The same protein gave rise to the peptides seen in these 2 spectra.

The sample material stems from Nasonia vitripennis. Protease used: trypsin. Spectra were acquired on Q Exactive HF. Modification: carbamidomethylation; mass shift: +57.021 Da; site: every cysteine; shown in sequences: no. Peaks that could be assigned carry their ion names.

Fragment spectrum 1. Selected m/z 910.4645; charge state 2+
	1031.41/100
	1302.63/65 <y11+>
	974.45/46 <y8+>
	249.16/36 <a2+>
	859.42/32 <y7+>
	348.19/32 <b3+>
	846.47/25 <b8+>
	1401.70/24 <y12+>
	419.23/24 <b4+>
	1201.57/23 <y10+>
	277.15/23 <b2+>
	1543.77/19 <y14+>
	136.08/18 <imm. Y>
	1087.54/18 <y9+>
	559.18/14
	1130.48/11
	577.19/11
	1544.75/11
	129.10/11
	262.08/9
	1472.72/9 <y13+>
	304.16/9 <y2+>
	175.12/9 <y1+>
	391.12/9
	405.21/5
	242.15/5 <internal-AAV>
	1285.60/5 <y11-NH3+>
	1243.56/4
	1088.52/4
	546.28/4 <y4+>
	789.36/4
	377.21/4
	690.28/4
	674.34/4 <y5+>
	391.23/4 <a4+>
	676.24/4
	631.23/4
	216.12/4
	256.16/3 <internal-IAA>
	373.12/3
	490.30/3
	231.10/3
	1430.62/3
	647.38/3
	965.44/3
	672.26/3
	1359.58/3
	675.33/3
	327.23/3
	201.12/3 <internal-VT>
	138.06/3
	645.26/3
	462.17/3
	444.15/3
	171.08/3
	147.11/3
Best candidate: YIAAVTNIDGQQEIER
Match probability: 0.99
Lower-ranked matches: nothing close

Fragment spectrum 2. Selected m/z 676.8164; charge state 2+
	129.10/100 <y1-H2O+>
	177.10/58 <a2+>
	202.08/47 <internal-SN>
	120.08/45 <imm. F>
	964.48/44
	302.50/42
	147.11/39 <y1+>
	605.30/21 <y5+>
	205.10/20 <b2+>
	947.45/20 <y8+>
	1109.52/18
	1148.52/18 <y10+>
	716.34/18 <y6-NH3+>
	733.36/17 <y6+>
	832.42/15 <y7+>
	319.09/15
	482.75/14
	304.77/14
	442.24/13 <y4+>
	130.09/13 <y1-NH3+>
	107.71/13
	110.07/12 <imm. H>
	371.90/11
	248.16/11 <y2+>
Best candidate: GFSNDVQYGHTK
Match probability: 0.99
Lower-ranked matches: nothing close

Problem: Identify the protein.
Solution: Myosin-IA (100122677, A0A7M7QSM4).

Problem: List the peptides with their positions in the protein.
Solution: YIAAVTNIDGQQEIER (116-131), GFSNDVQYGHTK (666-677).

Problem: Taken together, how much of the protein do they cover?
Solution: covered=28; length=1019 residues; coverage=3%